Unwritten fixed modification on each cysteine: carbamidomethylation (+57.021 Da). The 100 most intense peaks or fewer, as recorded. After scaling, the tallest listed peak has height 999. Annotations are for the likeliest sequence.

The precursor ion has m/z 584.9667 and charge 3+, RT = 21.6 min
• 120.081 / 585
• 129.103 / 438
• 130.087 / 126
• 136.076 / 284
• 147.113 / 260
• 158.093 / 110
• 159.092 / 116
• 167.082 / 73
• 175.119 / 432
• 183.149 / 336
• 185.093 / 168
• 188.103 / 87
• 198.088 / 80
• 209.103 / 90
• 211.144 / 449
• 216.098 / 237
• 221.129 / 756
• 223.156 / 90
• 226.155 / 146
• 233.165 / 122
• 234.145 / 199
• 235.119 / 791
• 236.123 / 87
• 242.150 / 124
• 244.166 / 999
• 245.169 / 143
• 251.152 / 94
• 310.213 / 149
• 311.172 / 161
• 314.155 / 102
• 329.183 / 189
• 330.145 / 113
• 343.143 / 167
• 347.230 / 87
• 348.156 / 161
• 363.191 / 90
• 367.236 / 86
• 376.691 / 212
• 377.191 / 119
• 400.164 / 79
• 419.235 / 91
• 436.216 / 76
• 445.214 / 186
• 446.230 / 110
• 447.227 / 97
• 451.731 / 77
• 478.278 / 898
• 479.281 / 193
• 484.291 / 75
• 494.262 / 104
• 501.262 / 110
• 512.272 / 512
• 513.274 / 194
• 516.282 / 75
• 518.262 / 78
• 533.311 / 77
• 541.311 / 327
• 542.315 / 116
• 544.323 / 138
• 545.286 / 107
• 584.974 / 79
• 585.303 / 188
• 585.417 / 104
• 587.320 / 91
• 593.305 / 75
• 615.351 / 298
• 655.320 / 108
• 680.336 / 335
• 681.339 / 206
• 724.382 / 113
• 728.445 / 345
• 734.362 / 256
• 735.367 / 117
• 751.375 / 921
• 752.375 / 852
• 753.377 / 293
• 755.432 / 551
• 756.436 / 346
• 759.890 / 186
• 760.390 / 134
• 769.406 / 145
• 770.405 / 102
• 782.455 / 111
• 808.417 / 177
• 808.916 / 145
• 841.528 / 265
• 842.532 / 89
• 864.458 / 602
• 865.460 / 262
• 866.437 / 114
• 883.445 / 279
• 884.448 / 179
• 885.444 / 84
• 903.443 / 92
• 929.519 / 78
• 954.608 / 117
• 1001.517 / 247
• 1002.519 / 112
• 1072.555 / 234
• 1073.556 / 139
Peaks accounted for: 175.12 y1 +R | 478.28 y4 +FGV | 593.31 y5 +D | 680.34 y6 +S | 751.38 y7 +A | 864.46 y8 +L | 1001.52 y9 +H | 501.26 y9^2 | 1072.56 y10 +A | 759.89 y14^2 | 808.42 y15^2 +P | 235.12 b2 +HP | 376.69 b7^2 | 158.09 y1-17 | 734.36 b7-18 | 436.22 b8-18^2 | 330.15 internal PSY-18 | 348.16 internal PSY | 447.23 internal PSYV | 518.26 internal PSYVA | 655.32 internal PSYVAH | 120.08 imm F | 136.08 imm Y | 236.12 b2 iso1 | 377.19 b7^2 iso1 | 479.28 y4 iso1 | 681.34 y6 iso1 | 735.37 b7-18 iso1 | 752.38 y7 iso1 | 753.38 y7 iso2 | 760.39 y14^2 iso1 | 808.92 y15^2 iso1 | 865.46 y8 iso1 | 1002.52 y9 iso1 | 1073.56 y10 iso1
Likeliest peptide: HPPSYVAHLASDFGVR, very high, 99%
PTMs: none | Molecular formula: C80H117N23O22 | Calculated monoisotopic mass: 1751.8744 Da | Precursor error: +2.2 ppm | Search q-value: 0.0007 | Protein: Plasminogen activator inhibitor 1 (SERPINE1, P05121) | Species: Homo sapiens | Observed mass: 1751.878 Da | Specificity: one end was not made by the enzyme | Residues the ladder does not order: P3-V6, F13-V15

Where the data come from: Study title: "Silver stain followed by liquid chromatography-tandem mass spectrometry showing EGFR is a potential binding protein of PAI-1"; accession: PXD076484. Material from Homo sapiens was analysed. Sample conditions: strain: Panc-1; material: pancreatic ductal adenocarcinoma cells; treatment: pull-down with bait Flag-PAI-1; extract: anti-Flag immunoprecipitate. Proteolysis: trypsin. Setup: Q Exactive Plus, HCD.